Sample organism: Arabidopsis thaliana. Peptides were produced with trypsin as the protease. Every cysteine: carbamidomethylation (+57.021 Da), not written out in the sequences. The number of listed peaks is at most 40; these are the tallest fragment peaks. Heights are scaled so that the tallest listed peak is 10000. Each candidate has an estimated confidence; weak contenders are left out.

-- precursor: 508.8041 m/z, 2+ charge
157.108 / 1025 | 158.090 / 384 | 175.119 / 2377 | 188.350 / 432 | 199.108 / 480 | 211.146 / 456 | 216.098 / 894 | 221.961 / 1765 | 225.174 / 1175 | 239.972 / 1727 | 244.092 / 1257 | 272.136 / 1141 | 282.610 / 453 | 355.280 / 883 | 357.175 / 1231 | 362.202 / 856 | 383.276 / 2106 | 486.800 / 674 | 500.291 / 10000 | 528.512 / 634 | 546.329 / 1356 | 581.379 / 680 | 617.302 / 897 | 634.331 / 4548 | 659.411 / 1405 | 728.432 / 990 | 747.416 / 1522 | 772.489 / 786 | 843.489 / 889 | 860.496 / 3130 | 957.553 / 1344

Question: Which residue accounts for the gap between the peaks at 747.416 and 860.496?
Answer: Measured gap 113.080 versus residue mass 113.084: a match to leucine or isoleucine (L/I).

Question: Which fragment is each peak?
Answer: y1-H2O (157.108), y1-NH3 (158.090), y1 (175.119), PT internal (199.108), IP internal (211.146), y2-NH3 (272.136), a3 (355.280), b3 (383.276), parent-NH3²⁺ (500.291), b5 (581.379), y5-NH3 (617.302), y5 (634.331), y6 (747.416), y7 (860.496)

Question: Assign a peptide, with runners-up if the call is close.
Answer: RLIPTFNR 0.99
Probable second peptide in the scan: NELLALQSK (2+), giving b2 (244.092), b3 (357.175), y3 (362.202), y6 (659.411), y7 (772.489)